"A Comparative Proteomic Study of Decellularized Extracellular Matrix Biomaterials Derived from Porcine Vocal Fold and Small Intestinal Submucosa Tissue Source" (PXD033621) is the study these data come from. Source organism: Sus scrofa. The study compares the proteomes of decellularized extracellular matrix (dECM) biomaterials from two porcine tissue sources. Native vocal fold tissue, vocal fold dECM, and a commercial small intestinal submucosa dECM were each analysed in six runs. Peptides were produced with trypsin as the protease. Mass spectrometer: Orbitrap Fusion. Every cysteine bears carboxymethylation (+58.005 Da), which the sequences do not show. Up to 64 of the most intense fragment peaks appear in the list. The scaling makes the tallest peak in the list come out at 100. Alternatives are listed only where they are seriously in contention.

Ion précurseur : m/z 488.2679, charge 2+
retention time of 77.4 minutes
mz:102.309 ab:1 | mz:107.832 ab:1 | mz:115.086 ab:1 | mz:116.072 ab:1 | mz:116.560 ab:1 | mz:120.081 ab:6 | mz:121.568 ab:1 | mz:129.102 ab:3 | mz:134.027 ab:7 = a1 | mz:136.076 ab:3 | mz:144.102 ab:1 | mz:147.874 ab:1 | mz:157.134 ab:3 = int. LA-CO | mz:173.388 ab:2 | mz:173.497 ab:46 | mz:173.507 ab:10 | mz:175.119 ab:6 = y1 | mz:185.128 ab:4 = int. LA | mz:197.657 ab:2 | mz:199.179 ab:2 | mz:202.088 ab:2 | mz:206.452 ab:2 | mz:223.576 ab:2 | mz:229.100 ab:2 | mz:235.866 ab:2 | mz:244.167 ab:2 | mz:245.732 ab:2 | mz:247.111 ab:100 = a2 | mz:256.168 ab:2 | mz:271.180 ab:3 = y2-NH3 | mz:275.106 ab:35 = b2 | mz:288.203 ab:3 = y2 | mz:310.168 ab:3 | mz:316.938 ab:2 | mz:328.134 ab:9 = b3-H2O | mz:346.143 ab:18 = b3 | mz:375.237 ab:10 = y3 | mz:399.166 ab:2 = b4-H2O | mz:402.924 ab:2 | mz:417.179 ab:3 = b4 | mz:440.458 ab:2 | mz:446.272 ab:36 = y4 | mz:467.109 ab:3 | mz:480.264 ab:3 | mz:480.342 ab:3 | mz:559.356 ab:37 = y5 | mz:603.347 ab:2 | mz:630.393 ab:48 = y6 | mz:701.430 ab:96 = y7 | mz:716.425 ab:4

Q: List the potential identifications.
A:
  CLAALASLR (high, 99%)

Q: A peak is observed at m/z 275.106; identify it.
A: The identity of the m/z 275.106 peak is b2: the first 2 residues (CL), charge 1+.

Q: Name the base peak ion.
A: Peak m/z 247.111 -> a2: the first 2 residues (CL), charge 1+, minus CO.